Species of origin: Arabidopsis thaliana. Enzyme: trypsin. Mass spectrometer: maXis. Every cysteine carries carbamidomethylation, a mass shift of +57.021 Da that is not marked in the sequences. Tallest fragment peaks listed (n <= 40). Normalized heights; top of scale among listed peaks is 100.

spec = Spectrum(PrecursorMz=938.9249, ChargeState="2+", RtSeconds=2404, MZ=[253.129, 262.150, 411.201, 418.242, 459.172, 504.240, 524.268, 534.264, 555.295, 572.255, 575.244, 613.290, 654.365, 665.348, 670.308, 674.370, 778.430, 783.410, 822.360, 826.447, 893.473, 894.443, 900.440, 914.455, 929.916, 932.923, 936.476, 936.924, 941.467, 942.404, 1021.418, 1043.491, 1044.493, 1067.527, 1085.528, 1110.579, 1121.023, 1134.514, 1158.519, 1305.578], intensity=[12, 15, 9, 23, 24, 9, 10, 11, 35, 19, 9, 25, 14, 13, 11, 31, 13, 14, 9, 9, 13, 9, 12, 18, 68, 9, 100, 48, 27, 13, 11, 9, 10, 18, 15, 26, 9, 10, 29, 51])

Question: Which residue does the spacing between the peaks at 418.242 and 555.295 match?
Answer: Spacing 137.053 -> histidine (H), residue mass 137.059.

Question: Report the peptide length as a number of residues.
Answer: Residue count: 16.

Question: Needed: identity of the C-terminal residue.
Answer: Arginine, R.

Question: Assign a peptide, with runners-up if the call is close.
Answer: EAEEIFDEMEVHGVSR
Probability correct: 99%

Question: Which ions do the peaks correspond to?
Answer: {"929.916": "p-H2O²⁺", "1305.578": "y11", "555.295": "y5", "1158.519": "y10", "459.172": "b4", "418.242": "y4", "572.255": "b5", "914.455": "y8", "262.150": "y2", "654.365": "y6", "783.410": "y7", "1044.493": "y9 13C", "1043.491": "y9"}